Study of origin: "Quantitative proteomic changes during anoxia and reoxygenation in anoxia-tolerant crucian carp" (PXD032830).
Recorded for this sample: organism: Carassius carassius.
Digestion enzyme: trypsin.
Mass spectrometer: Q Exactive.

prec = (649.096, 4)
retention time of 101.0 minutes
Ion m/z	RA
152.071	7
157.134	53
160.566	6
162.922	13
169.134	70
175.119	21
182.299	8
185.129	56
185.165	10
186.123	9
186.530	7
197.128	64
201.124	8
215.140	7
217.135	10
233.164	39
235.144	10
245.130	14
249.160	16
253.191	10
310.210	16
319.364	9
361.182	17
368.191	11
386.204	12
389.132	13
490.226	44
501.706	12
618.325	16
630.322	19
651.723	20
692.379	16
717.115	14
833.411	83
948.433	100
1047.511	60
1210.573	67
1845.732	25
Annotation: a2 (157.13); internal PV-CO (169.13); y1 (175.12); b2 (185.13); internal GK (186.12); internal PV (197.13); internal PF-CO (217.14); internal PF (245.13); internal PVI (310.21); y3 (361.18); internal QKE-H2O (368.19); internal QKE (386.20); y4 (490.23); y5 (618.33); y7 (833.41); y8 (948.43); y9 (1047.51); y10 (1210.57)
Assignment: ALLFAGKEPFPVIYVDSQKEGER (prob. 90%)
Modified residues: none; Elemental formula: C120H185N29O35; Share of listed intensity explained: 73%; Bonds covered: 9 of 22; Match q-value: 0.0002; Order not fixed by the main ion series: A1-L2, L3-I13, S17-Q18, G21-E22